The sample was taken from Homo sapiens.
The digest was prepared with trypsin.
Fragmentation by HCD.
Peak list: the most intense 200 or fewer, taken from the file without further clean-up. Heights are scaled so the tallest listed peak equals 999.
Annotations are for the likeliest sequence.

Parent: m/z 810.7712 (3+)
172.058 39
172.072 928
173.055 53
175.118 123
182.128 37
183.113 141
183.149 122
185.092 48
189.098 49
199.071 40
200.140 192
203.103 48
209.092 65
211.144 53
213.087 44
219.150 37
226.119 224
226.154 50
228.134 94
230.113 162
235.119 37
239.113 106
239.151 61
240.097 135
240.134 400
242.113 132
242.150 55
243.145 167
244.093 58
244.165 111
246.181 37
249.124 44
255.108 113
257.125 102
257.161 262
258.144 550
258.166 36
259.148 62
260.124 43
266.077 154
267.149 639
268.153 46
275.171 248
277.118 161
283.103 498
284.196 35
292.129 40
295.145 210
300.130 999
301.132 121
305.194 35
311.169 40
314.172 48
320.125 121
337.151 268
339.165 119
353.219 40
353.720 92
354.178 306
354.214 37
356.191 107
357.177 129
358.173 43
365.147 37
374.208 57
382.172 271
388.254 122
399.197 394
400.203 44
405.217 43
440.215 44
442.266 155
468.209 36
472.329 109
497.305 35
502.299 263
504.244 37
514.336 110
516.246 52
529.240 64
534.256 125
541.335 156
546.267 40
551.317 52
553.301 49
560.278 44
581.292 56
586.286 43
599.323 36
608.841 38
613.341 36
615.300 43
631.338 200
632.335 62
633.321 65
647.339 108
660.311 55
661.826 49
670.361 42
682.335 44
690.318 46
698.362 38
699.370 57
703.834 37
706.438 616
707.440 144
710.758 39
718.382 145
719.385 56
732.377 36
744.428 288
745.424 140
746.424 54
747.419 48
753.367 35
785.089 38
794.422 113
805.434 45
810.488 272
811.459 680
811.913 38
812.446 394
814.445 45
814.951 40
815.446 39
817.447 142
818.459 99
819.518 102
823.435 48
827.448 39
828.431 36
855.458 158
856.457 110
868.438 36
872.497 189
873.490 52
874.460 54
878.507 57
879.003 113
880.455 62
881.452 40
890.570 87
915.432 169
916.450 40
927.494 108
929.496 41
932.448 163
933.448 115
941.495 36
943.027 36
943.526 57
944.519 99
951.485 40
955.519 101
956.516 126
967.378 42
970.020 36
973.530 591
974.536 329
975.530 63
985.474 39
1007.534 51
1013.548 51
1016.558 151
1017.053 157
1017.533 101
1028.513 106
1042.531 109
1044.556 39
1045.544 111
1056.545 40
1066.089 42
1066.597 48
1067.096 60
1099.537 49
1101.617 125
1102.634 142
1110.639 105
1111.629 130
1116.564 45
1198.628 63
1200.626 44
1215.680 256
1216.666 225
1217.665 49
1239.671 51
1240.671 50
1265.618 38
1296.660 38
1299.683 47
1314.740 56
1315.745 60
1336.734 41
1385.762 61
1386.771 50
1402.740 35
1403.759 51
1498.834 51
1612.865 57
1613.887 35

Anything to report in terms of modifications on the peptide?
Yes, it bears carbamylation on the N-terminus.

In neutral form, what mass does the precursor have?
2429.292 Da; that is (m/z − 1.00728) times 3.

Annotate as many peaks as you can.
172.072 [b1], 200.140 [QV-CO internal], 228.134 [QV internal], 230.113 [TQ internal], 242.150 [QL internal], 243.145 [NK internal], 244.093 [EN internal], 249.124 [FE-CO internal], 257.161 [y2-H2O], 258.144 [y2-NH3], 258.166 [y2-H2O iso1], 259.148 [y2-NH3 iso1], 275.171 [y2], 277.118 [FE internal], 283.103 [b2-NH3], 284.196 [LAV internal], 300.130 [b2], 301.132 [b2 iso1], 314.172 [ELA internal], 339.165 [LEN-H2O internal], 356.191 [NIQ internal], 357.177 [LEN internal], 382.172 [b3-NH3], 388.254 [y3], 399.197 [b3], 400.203 [b3 iso1], 405.217 [FEK internal], 442.266 [KELA internal], 502.299 [y4], 504.244 [QVFE internal], 529.240 [b4-NH3], 534.256 [FEKE internal], 546.267 [b4], 551.317 [y9²⁺], 599.323 [b10-H2O²⁺], 613.341 [y5-H2O], 631.338 [y5], 744.428 [y6], 805.434 [y14-H2O²⁺], 814.445 [y14²⁺], 814.951 [y14²⁺ iso1], 815.446 [y14²⁺ iso2], 855.458 [y7-NH3], 856.457 [y7-NH3 iso1], 872.497 [y7], 878.507 [y15²⁺], 879.003 [y15²⁺ iso1], 915.432 [b7-NH3], 932.448 [b7], 933.448 [b7 iso1], 943.027 [y16²⁺], 943.526 [y16²⁺ iso1], 955.519 [y8-H2O], 956.516 [y8-NH3], 973.530 [y8], 974.536 [y8 iso1], 975.530 [y8 iso2], 1007.534 [y17-H2O²⁺], 1016.558 [y17²⁺], 1017.053 [y17²⁺ iso1], 1017.533 [a8], 1028.513 [b8-NH3], 1045.544 [b8], 1066.089 [y18²⁺], 1066.597 [y18²⁺ iso1], 1067.096 [y18²⁺ iso2], 1099.537 [b9-NH3], 1101.617 [y9], 1116.564 [b9], 1198.628 [b10-NH3], 1215.680 [y10], 1314.740 [y11], 1315.745 [y11 iso1], 1385.762 [y12], 1386.771 [y12 iso1], 1498.834 [y13]

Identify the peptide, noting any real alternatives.
* (carb)-QQVFEKELAVNKTQLENIQK, 99%

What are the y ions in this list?
y2, y3, y4, y5, y6, y7, y8, y9, y10, y11, y12, y13, y14, y15, y16, y17 and y18.

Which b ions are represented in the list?
b1, b2, b3, b4, b7, b8 and b9.